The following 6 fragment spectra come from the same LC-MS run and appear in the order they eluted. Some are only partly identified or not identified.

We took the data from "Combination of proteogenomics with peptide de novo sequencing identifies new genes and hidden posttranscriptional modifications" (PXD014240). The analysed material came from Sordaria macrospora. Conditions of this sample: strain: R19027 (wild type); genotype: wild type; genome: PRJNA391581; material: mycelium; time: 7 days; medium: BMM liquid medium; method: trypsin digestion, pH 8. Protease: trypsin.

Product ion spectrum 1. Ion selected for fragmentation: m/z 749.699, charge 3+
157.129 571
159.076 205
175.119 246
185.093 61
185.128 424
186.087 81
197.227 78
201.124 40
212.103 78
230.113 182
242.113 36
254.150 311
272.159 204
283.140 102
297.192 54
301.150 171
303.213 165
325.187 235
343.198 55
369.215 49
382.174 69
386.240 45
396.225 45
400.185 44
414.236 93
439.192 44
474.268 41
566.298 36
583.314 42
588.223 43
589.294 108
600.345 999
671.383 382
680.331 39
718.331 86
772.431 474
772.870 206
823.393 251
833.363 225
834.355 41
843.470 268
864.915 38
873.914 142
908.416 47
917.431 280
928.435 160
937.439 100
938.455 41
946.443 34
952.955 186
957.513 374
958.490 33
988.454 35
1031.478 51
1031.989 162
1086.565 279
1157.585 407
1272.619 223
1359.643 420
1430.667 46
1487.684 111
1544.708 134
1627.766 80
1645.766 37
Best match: ALSAASTTGGASDAENATAPAEKR
Reliability: 0.99
Marked peaks: 159.076: internal SA, 175.119: y1, 185.128: b2, 186.087: internal NA, 201.124: internal LS, 212.103: internal SAA-H2O, 230.113: internal SAA, 254.150: b3-H2O, 272.159: b3, 303.213: y2, 325.187: b4-H2O, 343.198: b4, 386.240: a5, 396.225: b5-H2O, 414.236: b5, 583.314: y5-NH3, 600.345: y5, 671.383: y6, 680.331: y13(2+), 772.431: y7, 772.870: y16(2+), 823.393: y17(2+), 843.470: y8, 864.915: y18-H2O(2+), 873.914: y18(2+), 908.416: y19-H2O(2+), 917.431: y19(2+), 952.955: y20(2+), 957.513: y9, 988.454: y21(2+), 1031.989: y22(2+), 1086.565: y10, 1157.585: y11, 1272.619: y12, 1359.643: y13, 1430.667: y14, 1544.708: y16, 1627.766: y17-H2O, 1645.766: y17

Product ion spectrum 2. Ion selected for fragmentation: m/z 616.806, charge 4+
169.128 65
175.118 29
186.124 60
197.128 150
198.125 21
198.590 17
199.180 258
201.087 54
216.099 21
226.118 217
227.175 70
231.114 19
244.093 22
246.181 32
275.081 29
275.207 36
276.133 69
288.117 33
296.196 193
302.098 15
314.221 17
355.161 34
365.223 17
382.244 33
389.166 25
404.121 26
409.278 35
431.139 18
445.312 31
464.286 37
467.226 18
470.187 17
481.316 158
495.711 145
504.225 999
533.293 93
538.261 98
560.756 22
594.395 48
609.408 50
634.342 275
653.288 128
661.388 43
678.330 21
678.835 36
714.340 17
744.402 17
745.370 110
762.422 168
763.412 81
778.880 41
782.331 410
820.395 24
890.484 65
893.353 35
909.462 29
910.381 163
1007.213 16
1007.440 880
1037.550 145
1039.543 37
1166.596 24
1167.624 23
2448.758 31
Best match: no peptide assigned
Several fragments fit a peptide of similar m/z: LLPQEDAYER, 2+, precursor 617.31. Ions: 175.118: y1, 227.175: b2, 467.226: y3, 538.261: y4, 653.288: y5, 782.331: y6, 1007.440: y8

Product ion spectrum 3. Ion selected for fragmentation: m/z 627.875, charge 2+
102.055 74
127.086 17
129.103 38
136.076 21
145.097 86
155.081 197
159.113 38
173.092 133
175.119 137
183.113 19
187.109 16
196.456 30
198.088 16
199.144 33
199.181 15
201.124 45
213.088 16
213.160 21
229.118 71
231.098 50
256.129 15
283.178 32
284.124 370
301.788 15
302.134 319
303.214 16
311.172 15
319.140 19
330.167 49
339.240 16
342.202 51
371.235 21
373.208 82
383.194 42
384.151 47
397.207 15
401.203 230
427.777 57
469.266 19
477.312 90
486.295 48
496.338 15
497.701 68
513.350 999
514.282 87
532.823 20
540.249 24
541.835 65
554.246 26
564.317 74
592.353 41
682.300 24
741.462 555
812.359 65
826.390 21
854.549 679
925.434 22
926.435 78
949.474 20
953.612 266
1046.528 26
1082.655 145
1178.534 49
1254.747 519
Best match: ATEVLLDPIKR
Reliability: 0.99
Marked peaks: 102.055: Imm-E, 145.097: a2, 155.081: b2-H2O, 173.092: b2, 175.119: y1, 201.124: internal EV-CO, 213.088: internal DP, 213.160: internal VL, 229.118: internal EV, 231.098: internal TE, 284.124: b3-H2O, 302.134: b3, 303.214: y2, 330.167: internal TEV, 339.240: internal PIK, 342.202: internal EVL, 371.235: y6(2+), 373.208: a4, 383.194: b4-H2O, 401.203: b4, 427.777: y7(2+), 477.312: y8(2+), 486.295: a5, 513.350: y4, 514.282: b5, 532.823: y9-H2O(2+), 541.835: y9(2+), 592.353: y10(2+), 741.462: y6, 854.549: y7, 953.612: y8, 1082.655: y9, 1254.747: prec
Probable co-eluting peptide: SVEM[Oxidation]HHEQLAQGVPGDNVGFNVK, 4+, precursor 627.80. Ions: 187.109: b2, 564.317: y5, 949.474: y9, 1046.528: y10, 1178.534: b10

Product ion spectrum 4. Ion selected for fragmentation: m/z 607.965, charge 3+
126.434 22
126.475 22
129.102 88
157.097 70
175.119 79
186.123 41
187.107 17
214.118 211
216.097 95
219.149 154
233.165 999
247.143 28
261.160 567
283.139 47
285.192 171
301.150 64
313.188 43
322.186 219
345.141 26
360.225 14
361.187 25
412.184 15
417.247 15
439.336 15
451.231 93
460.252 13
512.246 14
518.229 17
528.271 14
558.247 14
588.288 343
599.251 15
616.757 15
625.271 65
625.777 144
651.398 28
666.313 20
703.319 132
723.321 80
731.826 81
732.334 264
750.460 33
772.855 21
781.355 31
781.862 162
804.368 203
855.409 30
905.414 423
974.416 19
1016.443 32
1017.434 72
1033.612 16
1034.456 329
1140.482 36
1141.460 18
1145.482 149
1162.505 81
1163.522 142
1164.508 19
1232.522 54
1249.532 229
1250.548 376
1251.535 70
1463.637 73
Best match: IFVGGVSQETTDHEFR
Reliability: 0.99
Marked peaks: 129.102: internal VG-CO, 157.097: internal VG, 175.119: y1, 187.107: internal VS, 214.118: internal VGG, 216.097: internal SQ, 219.149: internal FV-CO, 233.165: a2, 247.143: internal FV, 261.160: b2, 301.150: internal GGVS, 313.188: internal VGGV, 322.186: y2, 345.141: internal SQE, 360.225: b3, 361.187: internal FVGG, 417.247: b4, 451.231: y3, 588.288: y4, 616.757: y10-NH3(2+), 625.271: y10(2+), 703.319: y5, 723.321: y13-NH3(2+), 731.826: y13(2+), 772.855: y14-NH3(2+), 781.355: y14(2+), 804.368: y6, 905.414: y7, 1016.443: y8-H2O, 1017.434: y8-NH3, 1034.456: y8, 1145.482: y9-NH3, 1162.505: y9, 1232.522: y10-NH3, 1249.532: y10

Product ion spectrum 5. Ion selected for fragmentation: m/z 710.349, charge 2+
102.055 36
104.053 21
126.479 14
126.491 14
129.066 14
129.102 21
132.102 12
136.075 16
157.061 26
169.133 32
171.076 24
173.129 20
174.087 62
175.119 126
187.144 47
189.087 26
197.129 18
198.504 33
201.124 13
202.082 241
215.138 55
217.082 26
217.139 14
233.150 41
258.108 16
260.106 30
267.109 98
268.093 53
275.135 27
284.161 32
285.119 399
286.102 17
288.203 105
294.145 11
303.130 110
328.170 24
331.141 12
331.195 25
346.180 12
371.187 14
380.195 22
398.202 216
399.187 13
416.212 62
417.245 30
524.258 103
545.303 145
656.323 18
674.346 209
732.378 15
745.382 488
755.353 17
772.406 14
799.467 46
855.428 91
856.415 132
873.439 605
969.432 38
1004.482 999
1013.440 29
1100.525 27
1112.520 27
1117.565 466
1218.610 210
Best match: NSTLMQAEQELR
Reliability: 0.99
Marked peaks: 102.055: Imm-E, 104.053: Imm-M, 171.076: internal ST-H2O, 174.087: a2, 175.119: y1, 187.144: internal TL-CO, 189.087: internal ST, 197.129: internal TL-H2O, 202.082: b2, 215.138: internal TL, 258.108: internal EQ, 260.106: internal MQ, 275.135: a3, 285.119: b3-H2O, 286.102: b3-NH3, 288.203: y2, 303.130: b3, 328.170: internal TLM-H2O, 331.141: internal MQA, 346.180: internal TLM, 398.202: b4-H2O, 399.187: b4-NH3, 416.212: b4, 417.245: y3, 545.303: y4, 674.346: y5, 745.382: y6, 855.428: y7-H2O, 856.415: y7-NH3, 873.439: y7, 1004.482: y8, 1117.565: y9, 1218.610: y10

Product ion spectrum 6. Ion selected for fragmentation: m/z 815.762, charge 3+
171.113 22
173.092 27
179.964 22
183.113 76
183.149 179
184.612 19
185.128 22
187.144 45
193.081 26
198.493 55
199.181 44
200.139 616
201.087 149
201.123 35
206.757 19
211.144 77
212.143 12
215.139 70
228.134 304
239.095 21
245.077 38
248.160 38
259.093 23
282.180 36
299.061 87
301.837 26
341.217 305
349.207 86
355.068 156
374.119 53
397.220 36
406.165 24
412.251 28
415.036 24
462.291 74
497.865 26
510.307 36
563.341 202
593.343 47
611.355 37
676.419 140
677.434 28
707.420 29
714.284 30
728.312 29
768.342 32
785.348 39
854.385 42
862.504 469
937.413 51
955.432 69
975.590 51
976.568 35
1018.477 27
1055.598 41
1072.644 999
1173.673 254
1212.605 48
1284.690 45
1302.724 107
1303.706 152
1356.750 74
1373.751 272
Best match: NLLADEESTVAETPIWLTLTTK
Reliability: 0.99
Marked peaks: 171.113: internal VA, 173.092: internal AE-CO, 183.113: internal TV-H2O, 183.149: internal PI-CO, 185.128: internal LA, 187.144: internal LT-CO, 200.139: a2, 201.087: internal AE, 201.123: internal TV, 211.144: internal PI, 215.139: internal LT, 228.134: b2, 245.077: internal DE, 248.160: y2, 259.093: internal EE, 341.217: b3, 349.207: y3, 374.119: internal DEE, 397.220: internal PIW, 412.251: b4, 462.291: y4, 510.307: internal PIWL, 563.341: y5, 611.355: internal PIWLT, 676.419: y6, 768.342: b7-NH3, 854.385: b8-H2O, 862.504: y7, 955.432: b9-H2O, 975.590: y8, 1055.598: y9-NH3, 1072.644: y9, 1173.673: y10, 1302.724: y11, 1356.750: y12-NH3, 1373.751: y12